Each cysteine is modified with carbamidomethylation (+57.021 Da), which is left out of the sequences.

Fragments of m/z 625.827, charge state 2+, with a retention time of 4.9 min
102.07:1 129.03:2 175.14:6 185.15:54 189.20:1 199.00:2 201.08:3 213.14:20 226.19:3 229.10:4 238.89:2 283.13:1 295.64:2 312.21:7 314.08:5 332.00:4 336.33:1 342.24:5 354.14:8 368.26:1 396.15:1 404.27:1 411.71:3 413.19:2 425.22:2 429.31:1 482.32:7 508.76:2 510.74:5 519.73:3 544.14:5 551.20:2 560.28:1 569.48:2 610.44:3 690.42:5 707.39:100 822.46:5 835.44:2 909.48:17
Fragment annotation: 175.14 = y1, 312.21 = y2, 425.22 = y3, 482.32 = y4, 610.44 = y5, 707.39 = y6, 354.14 = y6^2, 822.46 = y7, 411.71 = y7^2, 909.48 = y8, 519.73 = y9^2, 569.48 = y10^2, 213.14 = b2, 342.24 = b3, 544.14 = b5, 690.42 = y6-NH3, 510.74 = y9-H2O^2, 185.15 = a2
Sequence: LVESDPQGLHR
Confidence in the match: very high, 99%
Alternative assignments: none
PTMs: none
Elemental formula: C53H87N17O18
Cleavages seen: 10 of 10
Order not fixed by the main ion series: none

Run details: The digestion used trypsin. Instrument: Orbitrap Fusion Lumos. Fragments were measured at unit resolution, so match them within 0.5 m/z.